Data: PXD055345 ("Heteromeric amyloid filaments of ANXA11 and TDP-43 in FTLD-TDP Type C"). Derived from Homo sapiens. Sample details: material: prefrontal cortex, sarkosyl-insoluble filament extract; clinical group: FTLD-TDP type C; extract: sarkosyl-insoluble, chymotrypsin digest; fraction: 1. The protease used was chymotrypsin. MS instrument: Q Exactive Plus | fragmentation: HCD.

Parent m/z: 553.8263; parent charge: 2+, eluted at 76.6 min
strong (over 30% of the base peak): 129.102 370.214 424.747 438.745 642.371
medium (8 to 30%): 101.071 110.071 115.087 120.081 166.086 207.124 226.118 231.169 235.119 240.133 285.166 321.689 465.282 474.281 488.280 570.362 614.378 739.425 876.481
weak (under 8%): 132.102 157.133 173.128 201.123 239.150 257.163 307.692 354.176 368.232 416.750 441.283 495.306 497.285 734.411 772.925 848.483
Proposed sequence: AGRPLFPHVL
Confidence: 99%
Formula: C53H83N15O11
Explained intensity: 61%
Bond coverage: 6 of 9
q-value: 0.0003
Source protein: Heterogeneous nuclear ribonucleoprotein U (HNRNPU, Q00839)
Residues the ladder does not order: A1-R3, P4-L5
Peak identities:
- b8 2+, 438.745
- b6, 642.371
- b7 2+, 370.214
- imm. F, 120.081
- b8, 876.481
- internal-PH, 235.119
- imm. H, 110.071
- b9 2+, 488.280
- internal-PH-CO, 207.124
- b6 2+, 321.689
- y2, 231.169
- a6, 614.378
- b7, 739.425
- b3, 285.166
- a2, 101.071
- y4, 465.282
- y1, 132.102
- a8, 848.483
- b5, 495.306
- y3, 368.232
- b5-H2O 2+, 239.150